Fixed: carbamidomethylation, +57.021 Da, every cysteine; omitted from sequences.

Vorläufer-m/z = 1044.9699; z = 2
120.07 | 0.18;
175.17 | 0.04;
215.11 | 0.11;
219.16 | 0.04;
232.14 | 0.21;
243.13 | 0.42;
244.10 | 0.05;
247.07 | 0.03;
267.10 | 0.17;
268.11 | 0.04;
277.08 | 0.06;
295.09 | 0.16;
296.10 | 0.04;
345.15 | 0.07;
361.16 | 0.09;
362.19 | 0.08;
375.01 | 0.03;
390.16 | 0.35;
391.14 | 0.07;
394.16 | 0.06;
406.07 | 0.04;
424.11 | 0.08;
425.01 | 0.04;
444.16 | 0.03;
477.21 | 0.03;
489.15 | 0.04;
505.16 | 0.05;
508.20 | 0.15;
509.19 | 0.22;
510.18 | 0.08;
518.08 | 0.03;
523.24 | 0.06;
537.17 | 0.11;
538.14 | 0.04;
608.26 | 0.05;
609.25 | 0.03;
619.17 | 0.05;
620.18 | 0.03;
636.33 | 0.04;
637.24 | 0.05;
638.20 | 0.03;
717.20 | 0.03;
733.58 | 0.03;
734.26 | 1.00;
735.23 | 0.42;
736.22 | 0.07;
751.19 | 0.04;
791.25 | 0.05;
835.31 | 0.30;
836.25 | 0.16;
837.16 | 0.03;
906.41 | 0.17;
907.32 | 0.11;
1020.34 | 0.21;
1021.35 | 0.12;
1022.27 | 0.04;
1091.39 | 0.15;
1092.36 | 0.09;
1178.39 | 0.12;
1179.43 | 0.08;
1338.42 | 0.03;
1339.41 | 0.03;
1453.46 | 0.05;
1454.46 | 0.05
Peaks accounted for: y1 at 175.17; y2 at 232.14; y3 at 361.16; y4 at 508.20; y5 at 637.24; y6 at 734.26; y7 at 835.31; y8 at 906.41; y9 at 1020.34; y10 at 1091.39; y11 at 1178.39; y13 at 1453.46; b2 at 243.13; b3 at 390.16; b4 at 537.17; b5 at 636.33; b6 at 751.19; y5-18 at 619.17; y6-17 at 717.20; a2 at 215.11; a4 at 509.19; a5 at 608.26; Imm-F at 120.07; b3 M+1 at 391.14; b4 M+1 at 538.14; y6 M+1 at 735.23; y7 M+1 at 836.25; y8 M+1 at 907.32; y9 M+1 at 1021.35; y10 M+1 at 1092.36; y11 M+1 at 1179.43; y13 M+1 at 1454.46
Top candidate: LEFFVDCSANATPEFEGR (0.99)
Chemical formula: C92H133N23O31S
Calculated mass: 2087.9259 Da
Bond coverage: 16 of 17
Stretches of unproven order: L1-E2

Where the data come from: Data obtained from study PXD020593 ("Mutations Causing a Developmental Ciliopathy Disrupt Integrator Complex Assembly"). The study's record names Drosophila melanogaster and Homo sapiens. Sample conditions: strain: S2. The proteins had been digested by trypsin. The instrument in this experiment was Orbitrap Fusion. Low-resolution MS/MS; allow 0.5 m/z on fragment masses.